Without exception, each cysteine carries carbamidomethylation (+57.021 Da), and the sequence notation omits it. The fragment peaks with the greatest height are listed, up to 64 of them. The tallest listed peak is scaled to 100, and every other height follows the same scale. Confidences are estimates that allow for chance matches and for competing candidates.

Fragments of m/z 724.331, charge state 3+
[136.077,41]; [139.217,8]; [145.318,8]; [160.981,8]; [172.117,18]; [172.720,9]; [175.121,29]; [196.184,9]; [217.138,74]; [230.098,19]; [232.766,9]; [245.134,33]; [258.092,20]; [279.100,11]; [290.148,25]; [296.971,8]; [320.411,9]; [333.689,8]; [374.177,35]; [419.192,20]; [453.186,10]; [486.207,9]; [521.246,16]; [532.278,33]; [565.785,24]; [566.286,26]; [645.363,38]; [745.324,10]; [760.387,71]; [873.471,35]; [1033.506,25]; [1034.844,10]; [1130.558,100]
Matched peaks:
136.077  immonium Y
175.121  y1
217.138  a2
230.098  PC-CO internal
245.134  b2
258.092  PC internal
279.100  YD internal
290.148  y2
374.177  b3
419.192  y3
486.207  PCID internal
521.246  b4
532.278  y4
565.785  y9++
566.286  y9++ isotope
645.363  y5
760.387  y6
873.471  y7
1033.506  y8
1130.558  y9
Putative peptide: MIEFYDNQPCIDLIEDR - confident
Modified residues: only the fixed ones; Elemental formula: C94H143N23O32S2; Calculated monoisotopic mass: 2169.9711 Da; Intensity explained: 85%; Bond coverage: 12 of 16; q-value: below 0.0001; Source protein: Unconventional myosin-Va isoform X1 (LOC113499869, A0A7E5W6V9); Taxon: Trichoplusia ni; Observed mass: 2169.971 Da; Residues the ladder does not order: M1-I2, Y5-Q8

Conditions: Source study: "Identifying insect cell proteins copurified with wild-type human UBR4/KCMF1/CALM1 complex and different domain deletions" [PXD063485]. Sample origin: Trichoplusia ni. The protein sample was treated with trypsin for digestion. Instrument and fragmentation method: Orbitrap Exploris 480, HCD.